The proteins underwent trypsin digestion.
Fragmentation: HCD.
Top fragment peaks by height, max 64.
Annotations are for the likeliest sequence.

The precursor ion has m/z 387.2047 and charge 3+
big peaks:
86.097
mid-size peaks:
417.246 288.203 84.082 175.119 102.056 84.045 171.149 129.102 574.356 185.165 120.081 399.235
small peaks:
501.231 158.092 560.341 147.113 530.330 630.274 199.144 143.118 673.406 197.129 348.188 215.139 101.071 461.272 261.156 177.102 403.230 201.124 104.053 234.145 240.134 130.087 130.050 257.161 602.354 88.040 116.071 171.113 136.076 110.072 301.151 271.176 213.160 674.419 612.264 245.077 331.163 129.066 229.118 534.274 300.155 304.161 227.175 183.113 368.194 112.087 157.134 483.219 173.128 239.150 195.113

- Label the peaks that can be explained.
  175.12,y1 +R
288.20,y2 +I
417.25,y3 +E
530.33,y4 +L
257.16,b2 +KQ
501.23,b4 +ED
630.27,b5 +E
158.09,y1-NH3
271.18,y2-NH3
399.24,y3-H2O
239.15,b2-H2O
240.13,b2-NH3
120.08,b2-H2O++
368.19,b3-H2O
483.22,b4-H2O
612.26,b5-H2O
245.08,internal ED
84.05,imm. E-H2O
84.08,imm. K-NH3
86.10,imm. L/I
88.04,imm. D
101.07,imm. Q
102.06,imm. E
112.09,imm. R-NH3

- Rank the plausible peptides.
  KQEDELEIR, 99%

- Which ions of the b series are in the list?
  b2, b4 and b5.

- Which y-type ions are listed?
  y1, y2, y3 and y4.

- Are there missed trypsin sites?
  1 missed, following K1.

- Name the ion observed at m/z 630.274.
  It is b5 at m/z 630.274: the first 5 residues (KQEDE), charge 1+.